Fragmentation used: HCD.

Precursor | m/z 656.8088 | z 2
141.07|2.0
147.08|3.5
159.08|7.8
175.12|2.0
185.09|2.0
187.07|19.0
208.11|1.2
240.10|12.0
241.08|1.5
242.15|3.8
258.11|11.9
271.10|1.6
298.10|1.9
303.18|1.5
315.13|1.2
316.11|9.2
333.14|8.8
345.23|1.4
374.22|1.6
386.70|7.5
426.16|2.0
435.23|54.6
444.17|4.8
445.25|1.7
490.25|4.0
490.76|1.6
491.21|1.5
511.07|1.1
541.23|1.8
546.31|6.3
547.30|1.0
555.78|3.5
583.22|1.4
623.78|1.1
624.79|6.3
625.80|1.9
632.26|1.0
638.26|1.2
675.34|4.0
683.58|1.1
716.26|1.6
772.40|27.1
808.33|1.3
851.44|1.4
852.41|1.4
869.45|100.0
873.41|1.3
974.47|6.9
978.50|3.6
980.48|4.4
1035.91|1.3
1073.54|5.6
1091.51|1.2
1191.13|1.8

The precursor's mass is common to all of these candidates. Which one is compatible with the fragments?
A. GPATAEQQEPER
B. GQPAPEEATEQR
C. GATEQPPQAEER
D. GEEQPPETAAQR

The answer is D. Matched b and y ions per candidate: 1 for A, 2 for B, 1 for C and 13 for D.

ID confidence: very strong
Assigned peaks: y1 at 175.12; y2 at 303.18; y3 at 374.22; y4 at 445.25; y6 at 675.34; y7 at 772.40; y7²⁺ at 386.70; y8 at 869.45; y8²⁺ at 435.23; b2 at 187.07; b3 at 316.11; b4 at 444.17; b5 at 541.23; y8-H2O at 851.44; y9-NH3 at 980.48; y9-H2O²⁺ at 490.25; b3-H2O at 298.10; b4-H2O at 426.16; a2 at 159.08; int. EQ-H2O at 240.10; int. EQ at 258.11